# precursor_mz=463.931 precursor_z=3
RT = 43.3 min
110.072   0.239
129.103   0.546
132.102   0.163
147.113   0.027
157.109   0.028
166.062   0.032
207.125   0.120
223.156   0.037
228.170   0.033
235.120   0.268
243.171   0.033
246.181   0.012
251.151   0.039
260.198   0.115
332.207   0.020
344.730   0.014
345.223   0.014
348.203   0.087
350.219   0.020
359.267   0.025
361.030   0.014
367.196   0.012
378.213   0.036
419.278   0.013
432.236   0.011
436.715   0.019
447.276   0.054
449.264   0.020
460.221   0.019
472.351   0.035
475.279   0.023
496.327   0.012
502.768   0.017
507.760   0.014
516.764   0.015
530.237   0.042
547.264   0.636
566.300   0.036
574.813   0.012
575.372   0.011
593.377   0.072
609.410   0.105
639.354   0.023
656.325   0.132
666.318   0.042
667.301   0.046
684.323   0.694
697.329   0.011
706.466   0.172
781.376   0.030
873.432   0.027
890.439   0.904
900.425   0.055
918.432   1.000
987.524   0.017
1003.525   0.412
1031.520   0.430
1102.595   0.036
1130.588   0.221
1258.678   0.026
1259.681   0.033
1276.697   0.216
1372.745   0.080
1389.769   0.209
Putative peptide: RQFDHPHIVKL
Confidence: firm
Other possibilities: -
Mods: none
Chemical formula: C64H100N20O15
Share of listed intensity explained: 80%
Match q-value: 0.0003
Protein match: Focal adhesion kinase 1 (PTK2, Q05397)
Location: 476-486
Protein's organism: Homo sapiens
Peak identities:
110.072   0.239 imm H
129.103   0.546 none
132.102   0.163 y_1
147.113   0.027 none
157.109   0.028 none
166.062   0.032 none
207.125   0.120 int(HP-CO)
223.156   0.037 int(HI-CO)
228.170   0.033 int(VK)
235.120   0.268 int(HP)
243.171   0.033 y_2-NH3
246.181   0.012 none
251.151   0.039 int(HI)
260.198   0.115 y_2
332.207   0.020 none
344.730   0.014 none
345.223   0.014 y_6-NH3++
348.203   0.087 int(PHI)
350.219   0.020 int(HIV)
359.267   0.025 y_3
361.030   0.014 none
367.196   0.012 none
378.213   0.036 none
419.278   0.013 none
432.236   0.011 b_3
436.715   0.019 none
447.276   0.054 int(PHIV)
449.264   0.020 none
460.221   0.019 none
472.351   0.035 y_4
475.279   0.023 none
496.327   0.012 none
502.768   0.017 none
507.760   0.014 none
516.764   0.015 none
530.237   0.042 b_4-NH3
547.264   0.636 b_4
566.300   0.036 none
574.813   0.012 none
575.372   0.011 int(PHIVK)
593.377   0.072 none
609.410   0.105 y_5
639.354   0.023 none
656.325   0.132 a_5
666.318   0.042 b_5-H2O
667.301   0.046 b_5-NH3
684.323   0.694 b_5
697.329   0.011 none
706.466   0.172 y_6
781.376   0.030 b_6
873.432   0.027 none
890.439   0.904 a_7
900.425   0.055 b_7-H2O
918.432   1.000 b_7
987.524   0.017 none
1003.525   0.412 a_8
1031.520   0.430 b_8
1102.595   0.036 a_9
1130.588   0.221 b_9
1258.678   0.026 b_10
1259.681   0.033 b_10 iso1
1276.697   0.216 none
1372.745   0.080 none
1389.769   0.209 none

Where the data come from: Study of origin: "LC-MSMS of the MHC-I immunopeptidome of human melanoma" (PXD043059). The sample under study is from Homo sapiens. Sample details: extract: MHC class I immunoprecipitated peptides. Sample preparation did not include digestion with a protease. Instrument of acquisition: orbitrap.